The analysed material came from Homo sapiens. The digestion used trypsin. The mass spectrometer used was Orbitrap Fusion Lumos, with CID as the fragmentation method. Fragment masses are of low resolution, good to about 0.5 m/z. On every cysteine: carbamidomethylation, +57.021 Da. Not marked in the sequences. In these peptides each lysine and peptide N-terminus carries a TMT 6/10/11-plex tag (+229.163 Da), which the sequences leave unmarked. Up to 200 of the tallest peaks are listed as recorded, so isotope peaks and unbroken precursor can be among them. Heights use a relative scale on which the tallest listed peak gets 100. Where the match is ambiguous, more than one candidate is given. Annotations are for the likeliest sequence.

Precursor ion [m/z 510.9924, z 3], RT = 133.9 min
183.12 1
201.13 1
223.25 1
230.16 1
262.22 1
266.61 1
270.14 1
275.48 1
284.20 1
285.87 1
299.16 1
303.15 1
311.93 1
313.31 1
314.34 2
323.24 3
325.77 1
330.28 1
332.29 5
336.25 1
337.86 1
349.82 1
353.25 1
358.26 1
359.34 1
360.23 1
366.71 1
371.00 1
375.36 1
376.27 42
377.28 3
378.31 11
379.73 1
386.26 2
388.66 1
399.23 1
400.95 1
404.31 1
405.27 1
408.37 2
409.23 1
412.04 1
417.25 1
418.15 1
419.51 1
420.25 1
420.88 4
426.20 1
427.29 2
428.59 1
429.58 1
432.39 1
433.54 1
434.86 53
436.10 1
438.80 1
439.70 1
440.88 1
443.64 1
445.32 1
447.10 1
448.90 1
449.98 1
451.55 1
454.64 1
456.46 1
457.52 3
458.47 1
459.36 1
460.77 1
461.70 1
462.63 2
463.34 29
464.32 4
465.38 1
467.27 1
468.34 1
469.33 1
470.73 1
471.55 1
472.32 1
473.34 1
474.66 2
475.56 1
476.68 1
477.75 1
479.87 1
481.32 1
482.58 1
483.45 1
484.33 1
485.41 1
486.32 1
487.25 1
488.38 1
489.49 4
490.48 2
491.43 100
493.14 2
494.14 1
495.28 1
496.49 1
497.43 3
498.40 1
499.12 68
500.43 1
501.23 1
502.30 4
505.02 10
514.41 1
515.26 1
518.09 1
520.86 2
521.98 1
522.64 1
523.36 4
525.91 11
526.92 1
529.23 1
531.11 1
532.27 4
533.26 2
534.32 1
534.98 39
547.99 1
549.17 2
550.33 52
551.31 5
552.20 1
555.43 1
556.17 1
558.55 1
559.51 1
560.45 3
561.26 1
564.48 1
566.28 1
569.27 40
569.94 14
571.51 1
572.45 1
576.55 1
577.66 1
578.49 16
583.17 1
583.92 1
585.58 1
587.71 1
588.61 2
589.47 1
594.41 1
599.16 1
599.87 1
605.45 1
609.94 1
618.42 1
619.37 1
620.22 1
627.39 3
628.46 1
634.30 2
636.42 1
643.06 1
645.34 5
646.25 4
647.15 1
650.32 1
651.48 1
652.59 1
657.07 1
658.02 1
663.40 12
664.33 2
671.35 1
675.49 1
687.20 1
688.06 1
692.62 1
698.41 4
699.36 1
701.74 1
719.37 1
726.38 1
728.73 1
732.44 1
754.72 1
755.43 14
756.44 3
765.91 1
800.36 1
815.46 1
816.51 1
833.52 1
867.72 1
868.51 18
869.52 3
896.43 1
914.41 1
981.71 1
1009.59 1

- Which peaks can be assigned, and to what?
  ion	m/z
y4²⁺	332.29
y1	376.27
y1+i	377.28
b5²⁺	378.31
y6-H2O²⁺	408.37
b6²⁺	434.86
y2	463.34
y2+i	464.32
b7²⁺	491.43
parent-H2O³⁺	505.02
b8-H2O²⁺	525.91
y3-H2O	532.27
b8²⁺	534.98
y3	550.33
y3+i	551.31
b9-H2O²⁺	569.27
b9²⁺ or y9-H2O²⁺	578.49
y4-H2O	645.34
y4	663.40
y4+i	664.33
b4	698.41
b4+i	699.36
b5	755.43
b5+i	756.44
b6	868.51
b6+i	869.52

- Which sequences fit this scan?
  QVLQGLLSSK
How sure: secure, 99%

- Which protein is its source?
  Histone-lysine N-methyltransferase 2B (KMT2B, Q9UMN6), residues 1415 to 1424.